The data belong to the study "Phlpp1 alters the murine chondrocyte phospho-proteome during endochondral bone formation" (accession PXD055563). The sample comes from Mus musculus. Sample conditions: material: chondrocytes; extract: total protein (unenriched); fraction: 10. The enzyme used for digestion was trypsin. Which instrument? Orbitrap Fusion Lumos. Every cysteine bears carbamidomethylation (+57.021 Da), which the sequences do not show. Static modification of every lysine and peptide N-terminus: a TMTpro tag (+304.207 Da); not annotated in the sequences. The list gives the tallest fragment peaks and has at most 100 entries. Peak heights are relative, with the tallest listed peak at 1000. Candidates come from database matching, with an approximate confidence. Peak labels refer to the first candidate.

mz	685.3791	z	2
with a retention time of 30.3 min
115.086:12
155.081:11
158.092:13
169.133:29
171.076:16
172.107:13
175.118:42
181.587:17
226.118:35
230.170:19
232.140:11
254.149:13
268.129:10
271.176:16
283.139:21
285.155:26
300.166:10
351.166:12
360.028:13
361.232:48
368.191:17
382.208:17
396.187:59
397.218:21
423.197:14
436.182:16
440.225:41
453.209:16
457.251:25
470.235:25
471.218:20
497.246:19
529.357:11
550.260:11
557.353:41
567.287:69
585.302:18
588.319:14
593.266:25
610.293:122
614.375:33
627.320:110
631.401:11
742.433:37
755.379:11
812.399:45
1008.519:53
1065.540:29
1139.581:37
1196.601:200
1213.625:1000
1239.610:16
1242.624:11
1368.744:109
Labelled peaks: y1 +R (175.118), y2 +G (232.140), y4 +PQ (457.251), y6 +P[Oxidation]G (627.320), y7 +Q (755.379), y8 +G (812.399), y10 +PV (1008.519), y1-NH3 (158.092), y4-NH3 (440.225), y5-NH3 (497.246), y6-NH3 (610.293)
Match: GPVGQP[Oxidation]GPQGR (favoured)
Neutral mass: 1368.744 Da